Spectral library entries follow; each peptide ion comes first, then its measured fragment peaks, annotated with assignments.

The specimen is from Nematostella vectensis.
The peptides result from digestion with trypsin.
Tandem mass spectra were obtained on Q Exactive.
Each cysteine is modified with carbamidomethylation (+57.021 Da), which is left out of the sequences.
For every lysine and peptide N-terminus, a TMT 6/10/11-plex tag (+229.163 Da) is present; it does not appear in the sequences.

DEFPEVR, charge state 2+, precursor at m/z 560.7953
110.071 -- 178
112.087 -- 40 <imm. R-NH3>
116.070 -- 42
120.081 -- 79 <imm. F>
136.075 -- 44
142.097 -- 41
158.092 -- 77 <y1-NH3+>
158.135 -- 55
175.118 -- 413 <y1+>
176.159 -- 129
188.159 -- 77
227.102 -- 81 <internal-PE>
230.169 -- 761 <intact tag>
248.180 -- 136
257.160 -- 74 <y2-NH3+>
274.186 -- 514 <y2+>
345.196 -- 130 <b1+>
367.228 -- 58
376.274 -- 999
402.233 -- 81
403.230 -- 167 <y3+>
445.295 -- 46
446.243 -- 57 <a2+>
463.306 -- 415
473.290 -- 86
474.238 -- 217 <b2+>
483.255 -- 57 <y4-NH3+>
500.280 -- 44 <y4+>
512.337 -- 61
542.348 -- 155
593.310 -- 74 <a3+>
621.306 -- 298 <b3+>
647.348 -- 103 <y5+>
718.356 -- 44 <b4+>
776.390 -- 142 <y6+>
819.404 -- 126 <a5+>
847.399 -- 309 <b5+>
962.452 -- 47
963.450 -- 279
963.600 -- 61
How sure: 99%